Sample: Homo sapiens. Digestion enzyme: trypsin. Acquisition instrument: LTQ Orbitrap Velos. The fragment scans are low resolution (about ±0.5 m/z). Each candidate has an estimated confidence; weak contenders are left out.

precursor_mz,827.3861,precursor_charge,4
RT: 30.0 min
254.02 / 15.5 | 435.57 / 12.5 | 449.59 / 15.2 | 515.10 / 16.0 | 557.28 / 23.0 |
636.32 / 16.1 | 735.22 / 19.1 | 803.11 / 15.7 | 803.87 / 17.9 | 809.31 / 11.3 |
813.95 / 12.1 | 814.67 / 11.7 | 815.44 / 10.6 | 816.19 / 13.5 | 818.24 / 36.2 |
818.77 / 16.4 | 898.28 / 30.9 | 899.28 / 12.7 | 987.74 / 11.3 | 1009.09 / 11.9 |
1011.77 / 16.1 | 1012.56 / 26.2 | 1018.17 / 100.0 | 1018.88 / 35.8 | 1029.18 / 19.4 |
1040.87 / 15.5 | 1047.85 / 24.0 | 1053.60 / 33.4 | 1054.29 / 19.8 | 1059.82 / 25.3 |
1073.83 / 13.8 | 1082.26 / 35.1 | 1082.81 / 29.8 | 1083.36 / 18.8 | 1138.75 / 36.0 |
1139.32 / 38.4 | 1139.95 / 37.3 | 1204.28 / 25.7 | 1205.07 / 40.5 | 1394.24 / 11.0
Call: RPHETGGYMLECVCLGNGKGEWTCKPIAEK - 0.90
Mods: none
Formula: C142H224N40O43S4
Theoretical neutral mass: 3305.5454 Da
Mass error: -9.1 ppm
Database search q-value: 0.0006
Precursor neutral mass: 3305.515 Da
Assigned peaks:
b2: 254.02
b8^2+: 449.59
b9^2+: 515.10
y5: 557.28
b11^2+: 636.32
b7: 735.22
y22^3+: 803.87
y15^2+: 809.31
b8: 898.28
b8 M+1: 899.28
b27^3+: 987.74
y19^2+: 1018.17
b9: 1029.18
b29^3+: 1054.29
y20^2+: 1082.81
y21^2+: 1139.32
y10: 1204.28
y22^2+: 1205.07
y26^2+: 1394.24